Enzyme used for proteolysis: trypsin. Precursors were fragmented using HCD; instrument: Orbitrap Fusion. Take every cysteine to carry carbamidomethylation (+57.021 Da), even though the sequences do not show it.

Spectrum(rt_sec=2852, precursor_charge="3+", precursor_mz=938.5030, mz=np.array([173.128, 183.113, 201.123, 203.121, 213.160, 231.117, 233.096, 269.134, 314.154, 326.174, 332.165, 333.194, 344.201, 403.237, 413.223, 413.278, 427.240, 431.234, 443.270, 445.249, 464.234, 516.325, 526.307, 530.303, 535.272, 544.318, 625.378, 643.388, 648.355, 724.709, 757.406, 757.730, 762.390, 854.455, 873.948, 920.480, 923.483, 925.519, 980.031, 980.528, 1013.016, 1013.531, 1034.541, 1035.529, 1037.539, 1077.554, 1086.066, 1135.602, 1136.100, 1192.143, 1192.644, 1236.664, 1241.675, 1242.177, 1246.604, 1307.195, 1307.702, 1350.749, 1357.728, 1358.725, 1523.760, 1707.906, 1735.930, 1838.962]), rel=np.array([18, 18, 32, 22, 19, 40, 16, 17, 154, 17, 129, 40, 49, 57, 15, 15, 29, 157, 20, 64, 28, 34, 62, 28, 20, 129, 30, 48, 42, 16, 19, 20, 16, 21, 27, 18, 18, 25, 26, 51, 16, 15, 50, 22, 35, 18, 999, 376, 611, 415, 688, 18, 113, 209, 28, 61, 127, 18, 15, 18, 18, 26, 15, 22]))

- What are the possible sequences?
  {"VTMVIVPDLVTAATRPDGTIDLAMWK": "99%"}

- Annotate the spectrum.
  {"333.194": "y2", "464.234": "y3", "535.272": "y4", "648.355": "y5", "1034.541": "y9", "873.948": "y16 2+", "923.483": "y17 2+", "980.031": "y18 2+", "1037.539": "y19 2+", "1086.066": "y20 2+", "1135.602": "y21 2+", "1192.143": "y22 2+", "1241.675": "y23 2+", "1307.195": "y24 2+", "1357.728": "y25 2+", "201.123": "b2", "332.165": "b3", "431.234": "b4", "544.318": "b5", "643.388": "b6", "1077.554": "y20-NH3 2+", "183.113": "b2-H2O", "314.154": "b3-H2O", "413.223": "b4-H2O", "526.307": "b5-H2O", "625.378": "b6-H2O", "173.128": "a2", "403.237": "a4", "516.325": "a5", "203.121": "int. MV-CO", "213.160": "int. VI", "231.117": "int. MV", "233.096": "int. TM", "326.174": "int. PDL", "344.201": "int. MVI", "443.270": "int. MVIV", "445.249": "int. TMVI", "980.528": "y18 2+ isotope", "1136.100": "y21 2+ isotope", "1192.644": "y22 2+ isotope", "1242.177": "y23 2+ isotope", "1307.702": "y24 2+ isotope"}

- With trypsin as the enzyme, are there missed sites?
  Missed cleavages: none.

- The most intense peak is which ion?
  The peak at m/z 1086.066 belongs to y20 2+, i.e. the last 20 residues (PDLVTAATRPDGTIDLAMWK), charge 2+.

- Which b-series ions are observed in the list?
  b2, b3, b4, b5 and b6.

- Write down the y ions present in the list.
  y2, y3, y4, y5, y9, y16, y17, y18, y19, y20, y21, y22, y23, y24 and y25.